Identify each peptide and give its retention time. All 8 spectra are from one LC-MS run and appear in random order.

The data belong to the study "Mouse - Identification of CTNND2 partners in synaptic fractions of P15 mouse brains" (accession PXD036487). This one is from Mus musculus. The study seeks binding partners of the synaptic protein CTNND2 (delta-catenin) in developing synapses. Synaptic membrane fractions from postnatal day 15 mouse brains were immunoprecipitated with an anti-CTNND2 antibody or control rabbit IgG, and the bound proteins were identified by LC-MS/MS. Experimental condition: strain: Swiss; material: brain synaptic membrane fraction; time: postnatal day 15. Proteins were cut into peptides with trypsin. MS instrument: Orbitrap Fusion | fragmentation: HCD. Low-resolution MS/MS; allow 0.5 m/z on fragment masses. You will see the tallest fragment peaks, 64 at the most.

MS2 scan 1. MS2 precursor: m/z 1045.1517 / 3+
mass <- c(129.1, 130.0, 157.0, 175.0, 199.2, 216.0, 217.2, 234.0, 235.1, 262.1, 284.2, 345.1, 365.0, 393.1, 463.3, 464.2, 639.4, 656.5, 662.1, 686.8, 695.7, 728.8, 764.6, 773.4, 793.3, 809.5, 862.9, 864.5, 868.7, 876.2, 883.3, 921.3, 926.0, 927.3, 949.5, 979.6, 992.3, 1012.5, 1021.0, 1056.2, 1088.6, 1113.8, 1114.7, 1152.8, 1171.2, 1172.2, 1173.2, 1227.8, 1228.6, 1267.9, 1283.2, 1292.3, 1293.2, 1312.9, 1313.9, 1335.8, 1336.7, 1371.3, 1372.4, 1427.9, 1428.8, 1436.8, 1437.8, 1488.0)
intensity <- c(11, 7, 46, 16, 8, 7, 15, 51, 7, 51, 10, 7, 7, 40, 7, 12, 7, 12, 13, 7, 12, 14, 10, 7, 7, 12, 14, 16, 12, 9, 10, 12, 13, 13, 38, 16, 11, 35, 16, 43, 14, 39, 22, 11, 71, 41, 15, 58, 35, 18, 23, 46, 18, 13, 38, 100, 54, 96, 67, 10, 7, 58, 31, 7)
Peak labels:
175.0: y1
809.5: y7
864.5: y16²⁺
921.3: y17²⁺
949.5: y18²⁺
1113.8: y21²⁺
1171.2: y22²⁺
1227.8: y23²⁺
1292.3: y24²⁺
1335.8: y25²⁺
1371.3: y26²⁺
1436.8: y27²⁺
262.1: b2
393.1: b3
464.2: b4
793.3: b7
868.7: b16²⁺
1012.5: b19²⁺
157.0: y1-H2O
1283.2: y24-H2O²⁺
234.0: a2
365.0: a3
1056.2: y20²⁺ or b20²⁺
Match: NFMASELDDNVGLSRSETGSTISMSSLER (firm)
Eluted at 77.3 min

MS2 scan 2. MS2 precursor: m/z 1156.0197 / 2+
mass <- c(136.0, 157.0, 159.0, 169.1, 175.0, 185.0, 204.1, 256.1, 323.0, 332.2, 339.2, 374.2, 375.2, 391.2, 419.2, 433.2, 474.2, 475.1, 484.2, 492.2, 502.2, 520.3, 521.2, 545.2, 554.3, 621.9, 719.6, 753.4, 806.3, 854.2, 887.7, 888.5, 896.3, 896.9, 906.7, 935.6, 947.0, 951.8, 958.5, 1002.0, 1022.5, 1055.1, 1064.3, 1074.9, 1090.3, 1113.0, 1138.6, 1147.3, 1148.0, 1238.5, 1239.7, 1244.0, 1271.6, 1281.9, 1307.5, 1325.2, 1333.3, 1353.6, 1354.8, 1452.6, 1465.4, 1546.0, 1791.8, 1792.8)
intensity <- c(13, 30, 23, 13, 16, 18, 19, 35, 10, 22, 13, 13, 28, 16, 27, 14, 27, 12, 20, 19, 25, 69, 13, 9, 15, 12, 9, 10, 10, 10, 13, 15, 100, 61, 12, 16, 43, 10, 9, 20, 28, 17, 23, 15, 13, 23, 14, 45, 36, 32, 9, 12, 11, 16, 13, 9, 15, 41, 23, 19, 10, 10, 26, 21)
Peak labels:
175.0: y1
375.2: y3
935.6: y9
1022.5: y10
1238.5: y12
1353.6: y13
1452.6: y14
1791.8: y17
896.3: y17²⁺
947.0: y18²⁺
1064.3: y20²⁺
1113.0: y21²⁺
185.0: b2
256.1: b3
419.2: b4
520.3: b5
958.5: b9
1055.1: y20-H2O²⁺
502.2: b5-H2O
1271.6: b12-H2O
391.2: a4
492.2: a5
157.0: a2 or y1-H2O
1147.3: precursor-H2O²⁺
136.0: immonium Y
521.2: b5 13C
1239.7: y12 13C
1354.8: y13 13C
1792.8: y17 13C
Match: SPAYTPQNVDSESESGSSIAER (firm)
Eluted at 42.6 min

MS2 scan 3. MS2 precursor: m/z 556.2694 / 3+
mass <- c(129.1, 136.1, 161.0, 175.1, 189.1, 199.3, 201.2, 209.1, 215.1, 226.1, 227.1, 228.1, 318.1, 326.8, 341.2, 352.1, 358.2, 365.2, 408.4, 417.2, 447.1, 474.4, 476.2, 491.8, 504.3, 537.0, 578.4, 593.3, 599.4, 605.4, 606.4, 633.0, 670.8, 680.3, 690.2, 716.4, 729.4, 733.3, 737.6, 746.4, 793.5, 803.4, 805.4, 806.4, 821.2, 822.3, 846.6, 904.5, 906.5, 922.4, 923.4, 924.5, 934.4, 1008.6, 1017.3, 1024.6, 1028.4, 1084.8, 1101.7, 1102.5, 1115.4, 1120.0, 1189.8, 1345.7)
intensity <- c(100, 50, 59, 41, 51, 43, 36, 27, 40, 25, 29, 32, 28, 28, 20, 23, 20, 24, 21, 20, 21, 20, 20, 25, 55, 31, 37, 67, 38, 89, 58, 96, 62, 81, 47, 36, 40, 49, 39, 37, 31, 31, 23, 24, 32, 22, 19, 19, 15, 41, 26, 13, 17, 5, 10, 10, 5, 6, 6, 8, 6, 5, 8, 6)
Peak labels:
175.1: y1
417.2: y3
209.1: y3²⁺
504.3: y4
605.4: y5
733.3: y6
846.6: y7
690.2: b6
821.2: b7
934.4: b8
716.4: y6-NH3
226.1: b2-H2O
227.1: b2-NH3
1345.7: b12-H2O
822.3: b7 13C
Match: KDEESTMLQTSLER (firm)
Eluted at 41.0 min

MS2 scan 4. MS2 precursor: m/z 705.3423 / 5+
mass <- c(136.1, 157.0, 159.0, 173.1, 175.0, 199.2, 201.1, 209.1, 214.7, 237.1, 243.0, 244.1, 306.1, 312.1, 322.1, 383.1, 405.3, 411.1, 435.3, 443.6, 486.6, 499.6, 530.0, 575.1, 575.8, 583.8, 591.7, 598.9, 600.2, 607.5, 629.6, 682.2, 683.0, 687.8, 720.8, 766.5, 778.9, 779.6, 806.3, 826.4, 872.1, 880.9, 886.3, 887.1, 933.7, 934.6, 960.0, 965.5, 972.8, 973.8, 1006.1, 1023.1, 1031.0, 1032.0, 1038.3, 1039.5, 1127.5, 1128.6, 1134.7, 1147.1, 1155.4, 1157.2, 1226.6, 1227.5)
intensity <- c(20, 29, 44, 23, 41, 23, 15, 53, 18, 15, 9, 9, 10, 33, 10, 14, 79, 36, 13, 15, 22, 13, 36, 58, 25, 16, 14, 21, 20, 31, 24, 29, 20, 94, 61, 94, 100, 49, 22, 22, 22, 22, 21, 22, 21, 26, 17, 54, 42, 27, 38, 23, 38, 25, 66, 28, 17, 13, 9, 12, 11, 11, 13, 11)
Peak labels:
175.0: y1
887.1: y15²⁺
591.7: y15³⁺
1031.0: y18²⁺
687.8: y18³⁺
720.8: y19³⁺
766.5: y20³⁺
934.6: y24³⁺
972.8: y25³⁺
1006.1: y26³⁺
1038.3: y27³⁺
209.1: b2
312.1: b3
411.1: b4
435.3: b8²⁺
499.6: b9²⁺
1127.5: b10
1226.6: b11
1155.4: b21²⁺
383.1: a4
157.0: y1-H2O or b3²⁺
607.5: y10²⁺ or b6
960.0: b18-H2O²⁺ or b26³⁺
1128.6: b10 13C
1227.5: b11 13C
Match: HACVPVDFEEVHVSSNADEEDIRNAIMAIRR (firm)
Eluted at 75.8 min

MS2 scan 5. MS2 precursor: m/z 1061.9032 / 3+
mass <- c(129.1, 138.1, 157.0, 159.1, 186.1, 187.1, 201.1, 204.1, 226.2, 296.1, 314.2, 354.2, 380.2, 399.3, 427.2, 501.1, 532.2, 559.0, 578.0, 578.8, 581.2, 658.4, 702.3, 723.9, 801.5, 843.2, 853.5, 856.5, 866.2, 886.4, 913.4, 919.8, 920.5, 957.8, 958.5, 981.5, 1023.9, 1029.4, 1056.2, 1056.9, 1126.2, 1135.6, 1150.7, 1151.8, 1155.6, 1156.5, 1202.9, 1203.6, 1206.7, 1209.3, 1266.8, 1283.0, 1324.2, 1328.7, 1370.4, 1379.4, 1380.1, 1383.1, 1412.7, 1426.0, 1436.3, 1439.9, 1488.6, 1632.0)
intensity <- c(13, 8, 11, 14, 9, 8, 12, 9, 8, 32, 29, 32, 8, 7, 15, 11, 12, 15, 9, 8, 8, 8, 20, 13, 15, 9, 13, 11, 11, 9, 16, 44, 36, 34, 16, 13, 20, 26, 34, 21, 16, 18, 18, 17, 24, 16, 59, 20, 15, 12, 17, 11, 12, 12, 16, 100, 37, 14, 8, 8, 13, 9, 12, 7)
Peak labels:
532.2: y4
702.3: y6
801.5: y7
559.0: y10²⁺
723.9: y13²⁺
1632.0: y15
1202.9: y22²⁺
1266.8: y23²⁺
1379.4: y25²⁺
919.8: y25³⁺
201.1: b2
314.2: b3
427.2: b4
578.0: b10²⁺
1439.9: b13
913.4: b17²⁺
1135.6: b21²⁺
129.1: y1-H2O
1370.4: y25-H2O²⁺
296.1: b3-H2O
399.3: a4
957.8: y26³⁺ or y18²⁺
1056.2: precursor-H2O³⁺
Match: ISILPQKPYNDIGIGQSQDDSIVGLRQTK (firm)
Eluted at 70.3 min

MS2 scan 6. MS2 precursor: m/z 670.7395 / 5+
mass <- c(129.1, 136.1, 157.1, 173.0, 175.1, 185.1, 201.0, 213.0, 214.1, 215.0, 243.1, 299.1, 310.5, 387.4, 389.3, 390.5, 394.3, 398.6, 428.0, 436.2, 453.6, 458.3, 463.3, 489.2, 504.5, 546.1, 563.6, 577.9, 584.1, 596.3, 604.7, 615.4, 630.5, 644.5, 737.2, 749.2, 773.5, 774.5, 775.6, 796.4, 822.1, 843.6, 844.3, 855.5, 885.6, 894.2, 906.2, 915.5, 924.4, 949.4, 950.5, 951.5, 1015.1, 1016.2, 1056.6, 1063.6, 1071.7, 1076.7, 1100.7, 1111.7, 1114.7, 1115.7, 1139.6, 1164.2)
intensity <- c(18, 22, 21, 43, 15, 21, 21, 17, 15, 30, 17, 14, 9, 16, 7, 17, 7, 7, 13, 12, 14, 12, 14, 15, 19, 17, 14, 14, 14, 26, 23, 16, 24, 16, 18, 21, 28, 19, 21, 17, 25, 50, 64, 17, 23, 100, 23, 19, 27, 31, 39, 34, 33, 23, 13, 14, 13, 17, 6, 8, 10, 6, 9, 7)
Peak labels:
175.1: y1
773.5: y6
387.4: y6²⁺
844.3: y7
915.5: y8
458.3: y8²⁺
843.6: y15²⁺
894.2: y16²⁺
950.5: y17²⁺
1015.1: y18²⁺
1071.7: y19²⁺
1164.2: y21²⁺
201.0: b2
796.4: b7
398.6: b7²⁺
924.4: b8
604.7: b11²⁺
157.1: y1-H2O
173.0: a2
136.1: immonium Y
Match: TVQHQDSQVNALEITPDRSMIAAAGYQHIR (firm)
Eluted at 57.5 min

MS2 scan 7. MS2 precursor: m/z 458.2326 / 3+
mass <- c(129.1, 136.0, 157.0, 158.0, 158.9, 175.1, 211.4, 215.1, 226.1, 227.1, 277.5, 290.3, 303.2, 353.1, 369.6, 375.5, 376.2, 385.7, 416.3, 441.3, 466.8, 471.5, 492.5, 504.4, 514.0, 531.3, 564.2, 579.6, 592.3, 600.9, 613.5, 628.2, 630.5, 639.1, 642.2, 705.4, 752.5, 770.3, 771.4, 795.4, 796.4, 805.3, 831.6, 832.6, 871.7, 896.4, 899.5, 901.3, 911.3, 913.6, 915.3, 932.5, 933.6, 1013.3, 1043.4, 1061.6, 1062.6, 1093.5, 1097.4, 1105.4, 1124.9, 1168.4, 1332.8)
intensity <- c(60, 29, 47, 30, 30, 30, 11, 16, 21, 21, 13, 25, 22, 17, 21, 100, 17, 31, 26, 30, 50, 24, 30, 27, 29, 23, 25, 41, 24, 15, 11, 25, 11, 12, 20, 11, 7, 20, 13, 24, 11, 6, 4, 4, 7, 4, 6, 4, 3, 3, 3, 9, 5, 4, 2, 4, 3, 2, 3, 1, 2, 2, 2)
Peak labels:
175.1: y1
416.3: y3
795.4: y6
932.5: y7
466.8: y7²⁺
1061.6: y8
531.3: y8²⁺
215.1: b2
441.3: b4
628.2: y10-H2O²⁺
157.0: y1-H2O or b3²⁺
579.6: y9²⁺ or y4
136.0: immonium Y
796.4: y6 13C
933.6: y7 13C
1062.6: y8 13C
Match: VDPEHTDYKLR (firm)
Eluted at 19.8 min

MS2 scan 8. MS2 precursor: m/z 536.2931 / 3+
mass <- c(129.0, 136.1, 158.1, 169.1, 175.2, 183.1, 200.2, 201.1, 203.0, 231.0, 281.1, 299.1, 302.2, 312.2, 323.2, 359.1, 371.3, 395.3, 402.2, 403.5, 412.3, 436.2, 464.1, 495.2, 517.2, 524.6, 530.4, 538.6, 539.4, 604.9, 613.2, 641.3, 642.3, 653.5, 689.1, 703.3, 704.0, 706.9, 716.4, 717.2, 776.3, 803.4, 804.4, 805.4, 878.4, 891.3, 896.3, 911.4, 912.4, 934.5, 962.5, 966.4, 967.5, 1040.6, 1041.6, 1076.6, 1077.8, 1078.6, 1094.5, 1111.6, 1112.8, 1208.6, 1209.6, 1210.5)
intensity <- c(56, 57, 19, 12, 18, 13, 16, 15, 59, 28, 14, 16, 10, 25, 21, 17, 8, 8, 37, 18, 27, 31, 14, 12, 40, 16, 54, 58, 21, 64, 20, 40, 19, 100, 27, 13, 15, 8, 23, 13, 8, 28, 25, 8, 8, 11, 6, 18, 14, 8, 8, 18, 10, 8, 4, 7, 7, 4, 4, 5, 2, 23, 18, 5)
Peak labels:
175.2: y1
402.2: y3
517.2: y4
716.4: y6
803.4: y7
966.4: y8
1094.5: y9
299.1: b3
412.3: b4
641.3: b6
891.3: b8
962.5: b9
158.1: y1-NH3
1076.6: y9-H2O
281.1: b3-H2O
395.3: b4-NH3
495.2: b5-H2O
129.0: a1
200.2: a2
323.2: y5²⁺ or y8³⁺
530.4: precursor-H2O³⁺
136.1: immonium Y
642.3: b6 13C
717.2: y6 13C
967.5: y8 13C
Match: RAALTQYSAKDINR (firm)
Eluted at 18.3 min